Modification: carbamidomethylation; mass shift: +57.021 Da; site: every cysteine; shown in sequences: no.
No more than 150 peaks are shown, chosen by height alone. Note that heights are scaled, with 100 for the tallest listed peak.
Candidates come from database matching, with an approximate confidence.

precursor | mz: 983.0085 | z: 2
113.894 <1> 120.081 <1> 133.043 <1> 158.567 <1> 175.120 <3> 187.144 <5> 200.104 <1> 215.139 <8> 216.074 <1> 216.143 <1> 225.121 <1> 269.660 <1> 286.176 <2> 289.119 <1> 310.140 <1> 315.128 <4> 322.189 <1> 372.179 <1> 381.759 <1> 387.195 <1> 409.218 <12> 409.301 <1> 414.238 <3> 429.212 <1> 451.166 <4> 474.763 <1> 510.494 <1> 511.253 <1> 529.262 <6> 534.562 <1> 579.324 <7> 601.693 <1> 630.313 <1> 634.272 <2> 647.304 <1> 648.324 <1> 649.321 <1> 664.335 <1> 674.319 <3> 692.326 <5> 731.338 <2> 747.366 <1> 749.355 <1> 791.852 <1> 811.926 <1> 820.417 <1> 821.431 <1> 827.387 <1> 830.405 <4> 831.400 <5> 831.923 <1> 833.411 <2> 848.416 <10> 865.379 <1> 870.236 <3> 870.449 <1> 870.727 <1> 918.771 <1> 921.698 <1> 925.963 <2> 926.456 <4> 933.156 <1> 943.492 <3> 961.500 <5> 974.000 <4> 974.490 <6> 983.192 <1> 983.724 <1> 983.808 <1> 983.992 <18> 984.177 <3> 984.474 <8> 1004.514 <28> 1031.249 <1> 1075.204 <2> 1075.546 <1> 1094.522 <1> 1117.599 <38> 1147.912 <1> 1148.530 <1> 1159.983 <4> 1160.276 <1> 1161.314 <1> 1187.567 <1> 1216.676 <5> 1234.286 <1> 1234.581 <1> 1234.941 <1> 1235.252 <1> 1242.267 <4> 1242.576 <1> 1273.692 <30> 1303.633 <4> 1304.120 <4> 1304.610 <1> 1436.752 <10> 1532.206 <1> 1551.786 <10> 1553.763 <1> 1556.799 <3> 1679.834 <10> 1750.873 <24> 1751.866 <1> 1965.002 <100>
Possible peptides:
* TIAQDYGVLKAD(-h2o)EGISFR [toss-up]
* TIAQDYGVLKADE(-h2o)GISFR [long shot]
Neutral mass: 1964.002 Da
Fragment matches for the leading candidate:
175.120 y_1
322.189 y_2
409.218 y_3
579.324 y_5
1004.514 y_9
1117.599 y_10
1216.676 y_11
1273.692 y_12
1436.752 y_13
1551.786 y_14
1679.834 y_15
1750.873 y_16
215.139 b_2
286.176 b_3
414.238 b_4
529.262 b_5
692.326 b_6
749.355 b_7
848.416 b_8
961.500 b_9
1556.799 b_15
511.253 b_5-H2O
674.319 b_6-H2O
731.338 b_7-H2O
830.405 b_8-H2O
831.400 b_8-NH3
943.492 b_9-H2O
187.144 a_2
664.335 a_6
820.417 a_8
974.000 p-H2O++
974.490 p-NH3++
1965.002 p
200.104 internal-AQ
315.128 internal-AQD
120.081 Imm-F
216.143 b_2 isotope
1751.866 y_16 isotope

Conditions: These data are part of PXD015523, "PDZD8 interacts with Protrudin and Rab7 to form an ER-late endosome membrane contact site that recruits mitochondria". Source organism: Homo sapiens. The sample: strain: HCT116; material: cells; treatment: DSP crosslinking; extract: immunoprecipitation, on-bead tryptic digest. Protease for the digest: trypsin. Recorded on Q Exactive Plus. Note that fragments of known charge are reported as if singly charged.